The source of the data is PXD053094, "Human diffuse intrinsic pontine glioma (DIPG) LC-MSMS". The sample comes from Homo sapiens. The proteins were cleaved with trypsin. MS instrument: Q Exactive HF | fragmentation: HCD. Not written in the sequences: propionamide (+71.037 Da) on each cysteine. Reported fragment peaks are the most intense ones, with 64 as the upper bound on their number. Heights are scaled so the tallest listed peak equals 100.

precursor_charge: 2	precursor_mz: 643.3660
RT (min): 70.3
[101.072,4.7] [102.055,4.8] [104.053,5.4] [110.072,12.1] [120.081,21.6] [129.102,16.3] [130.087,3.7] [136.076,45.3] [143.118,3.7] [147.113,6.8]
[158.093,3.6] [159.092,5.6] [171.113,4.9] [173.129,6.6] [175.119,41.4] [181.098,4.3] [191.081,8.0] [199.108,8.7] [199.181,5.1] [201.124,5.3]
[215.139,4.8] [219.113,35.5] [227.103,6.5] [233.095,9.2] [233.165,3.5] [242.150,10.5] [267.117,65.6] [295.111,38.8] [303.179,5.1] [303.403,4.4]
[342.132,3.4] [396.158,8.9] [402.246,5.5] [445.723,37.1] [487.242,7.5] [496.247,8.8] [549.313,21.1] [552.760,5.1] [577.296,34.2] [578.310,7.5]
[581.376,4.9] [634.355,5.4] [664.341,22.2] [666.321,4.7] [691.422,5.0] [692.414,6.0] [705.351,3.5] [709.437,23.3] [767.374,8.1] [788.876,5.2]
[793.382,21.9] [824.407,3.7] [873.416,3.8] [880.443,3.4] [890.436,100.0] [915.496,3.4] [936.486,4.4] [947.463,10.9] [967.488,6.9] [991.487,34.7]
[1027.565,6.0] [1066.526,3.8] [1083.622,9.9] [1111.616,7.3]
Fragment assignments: {"immonium Q": 101.072, "y1-NH3": 158.093, "y1": 175.119, "b2": 242.150, "b5": 577.296, "y10-NH3^2+": 578.310, "y5": 581.376, "prec-H2O^2+": 634.355, "y6-NH3": 692.414, "b6": 705.351, "y6": 709.437, "b8": 915.496, "y9-NH3": 1027.565, "a10": 1083.622, "b10": 1111.616}
Sequence: LQVVDQPLPVR with a sodium ion in place of a proton (+21.982 Da) (unlocalised)
Match probability: 90%
Other contenders: none
Protein: Fatty acid synthase (FASN, P49327); Position in protein: 374-384; Species: Homo sapiens